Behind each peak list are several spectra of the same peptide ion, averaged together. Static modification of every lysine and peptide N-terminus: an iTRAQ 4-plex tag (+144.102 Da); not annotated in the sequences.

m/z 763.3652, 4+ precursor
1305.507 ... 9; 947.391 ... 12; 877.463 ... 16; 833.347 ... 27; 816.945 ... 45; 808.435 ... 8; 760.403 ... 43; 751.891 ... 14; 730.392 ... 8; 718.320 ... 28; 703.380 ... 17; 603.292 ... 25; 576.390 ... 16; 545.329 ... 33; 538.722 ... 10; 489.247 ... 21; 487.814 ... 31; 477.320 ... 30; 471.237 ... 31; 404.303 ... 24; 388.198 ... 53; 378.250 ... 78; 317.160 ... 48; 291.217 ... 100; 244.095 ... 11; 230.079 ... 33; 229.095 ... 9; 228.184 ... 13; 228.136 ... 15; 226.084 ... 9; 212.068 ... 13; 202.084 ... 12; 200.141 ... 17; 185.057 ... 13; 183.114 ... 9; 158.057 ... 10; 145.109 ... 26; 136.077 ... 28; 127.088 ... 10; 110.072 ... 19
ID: GDATNDDNEDNIINSNDDRLEVVSK
Estimated confidence: secure
Other candidates: none in contention
Monoisotopic mass: 3049.4316 Da
Intensity explained: 81%
Residues whose order the peaks leave open: G1-D2, E9-N11, S15-D17, R19-E21
Fragment matches:
ion	m/z
y_1	291.217
y_2	378.250
b_3	388.198
b_2	317.160
y_13²⁺	816.945
y_12²⁺	760.403
y_8²⁺	545.329
ND internal	230.079
y_7²⁺	487.814
b_4-H2O	471.237
y_3	477.320
b_6	718.320
b_7	833.347
intact tag	145.109
b_5	603.292
b_4	489.247
NI-CO internal	200.141
y_11²⁺	703.380
y_4	576.390
NI internal	228.136
y_12-NH3²⁺	751.891
NS internal	202.084
b_8	947.391
NE internal	244.095
b_11	1305.507
NE-H2O internal	226.084
y_13-NH3²⁺	808.435

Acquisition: The sample was prepared from Plasmodium falciparum. Tandem mass spectra were obtained by HCD.